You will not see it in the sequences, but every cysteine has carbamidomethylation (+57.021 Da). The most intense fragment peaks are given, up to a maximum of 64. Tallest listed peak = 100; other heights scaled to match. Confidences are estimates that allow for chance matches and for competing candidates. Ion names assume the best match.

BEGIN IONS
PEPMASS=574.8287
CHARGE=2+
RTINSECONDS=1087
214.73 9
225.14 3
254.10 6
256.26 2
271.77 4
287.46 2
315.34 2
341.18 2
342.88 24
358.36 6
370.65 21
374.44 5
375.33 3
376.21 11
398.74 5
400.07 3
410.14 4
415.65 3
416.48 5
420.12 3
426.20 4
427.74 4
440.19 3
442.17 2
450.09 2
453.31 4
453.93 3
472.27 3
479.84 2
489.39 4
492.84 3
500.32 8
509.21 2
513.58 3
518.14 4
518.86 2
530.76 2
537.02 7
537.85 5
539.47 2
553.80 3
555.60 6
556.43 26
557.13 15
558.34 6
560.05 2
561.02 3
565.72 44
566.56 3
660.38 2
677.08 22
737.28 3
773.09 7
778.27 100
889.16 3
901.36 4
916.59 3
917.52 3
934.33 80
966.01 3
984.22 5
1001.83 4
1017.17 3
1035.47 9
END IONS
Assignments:
376.21  y3
677.08  y6
778.27  y7
934.33  y9
1035.47  y10
214.73  b2
773.09  b8
901.36  b9
984.22  b10-18
342.88  a4
565.72  parent-18(2+)
Candidates, best first:
- ITGVTTSIQTK (confidence 99%)
PTMs: none
Elemental formula: C49H89N13O18
Error: -1.7 ppm
Share of listed intensity explained: 57%
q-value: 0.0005
Organism: Trichococcus patagoniensis
Observed mass: 1147.643 Da
Order taken from the database: G3-V4, T6-I8, T10-K11

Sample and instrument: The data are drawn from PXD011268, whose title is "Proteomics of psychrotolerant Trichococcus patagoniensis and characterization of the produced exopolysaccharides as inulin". The sample is from Trichococcus patagoniensis. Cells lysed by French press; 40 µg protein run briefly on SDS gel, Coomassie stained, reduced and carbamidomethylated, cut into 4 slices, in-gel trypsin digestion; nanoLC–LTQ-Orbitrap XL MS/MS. Digested with trypsin. Dissociation method: CID. Fragments were measured at unit resolution, so match them within 0.5 m/z.